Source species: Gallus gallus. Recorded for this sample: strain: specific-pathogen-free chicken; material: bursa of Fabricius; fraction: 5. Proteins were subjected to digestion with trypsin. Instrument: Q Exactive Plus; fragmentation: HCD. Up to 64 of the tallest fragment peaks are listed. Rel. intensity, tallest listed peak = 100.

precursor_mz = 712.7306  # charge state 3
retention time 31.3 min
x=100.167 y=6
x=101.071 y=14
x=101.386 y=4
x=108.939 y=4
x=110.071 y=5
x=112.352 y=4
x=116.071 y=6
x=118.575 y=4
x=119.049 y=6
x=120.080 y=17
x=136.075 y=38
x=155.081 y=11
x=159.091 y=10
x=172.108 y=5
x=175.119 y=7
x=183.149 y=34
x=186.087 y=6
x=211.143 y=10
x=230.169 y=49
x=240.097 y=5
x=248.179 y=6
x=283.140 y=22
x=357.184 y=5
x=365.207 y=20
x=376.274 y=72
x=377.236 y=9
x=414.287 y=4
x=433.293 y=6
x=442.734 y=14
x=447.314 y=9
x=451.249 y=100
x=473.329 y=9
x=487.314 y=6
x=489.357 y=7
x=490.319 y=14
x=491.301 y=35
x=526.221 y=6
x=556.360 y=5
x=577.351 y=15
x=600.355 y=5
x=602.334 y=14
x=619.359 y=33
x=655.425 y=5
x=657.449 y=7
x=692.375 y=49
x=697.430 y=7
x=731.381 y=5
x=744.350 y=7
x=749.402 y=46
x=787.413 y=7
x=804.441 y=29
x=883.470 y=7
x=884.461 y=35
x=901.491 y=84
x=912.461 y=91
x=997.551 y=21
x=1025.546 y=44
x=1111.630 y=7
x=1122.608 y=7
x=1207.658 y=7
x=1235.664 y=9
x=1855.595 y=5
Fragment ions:
y6++ 451.25
b6 912.46
y6 901.49
y1 376.27
whole tag 230.17
b4 692.38
b5 749.40
b7 1025.55
Imm-Y 136.08
y6-NH3 884.46
y2 491.30
internal IP-CO 183.15
y3 619.36
y5 804.44
internal PGQ 283.14
y7-NH3 997.55
y4-H2O++ 365.21
Imm-F 120.08
b3 577.35
Imm-Q 101.07
b2 490.32
y3-NH3 602.33
y6-NH3++ 442.73
internal PG 155.08
internal IP 211.14
b9 1235.66
b1 377.24
y8 1111.63
y6-H2O 883.47
b8 1122.61
y5-NH3 787.41
internal PGQQD 526.22
internal GQ 186.09
b5-H2O 731.38
Match: (tmt)-FLSN(deam)GYIPIPGQQDK(tmt) (0.99)
Formula: C93[13C]8H156N20[15N]2O28
Matched intensity: 86%
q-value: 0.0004
Neutral mass: 2135.170 Da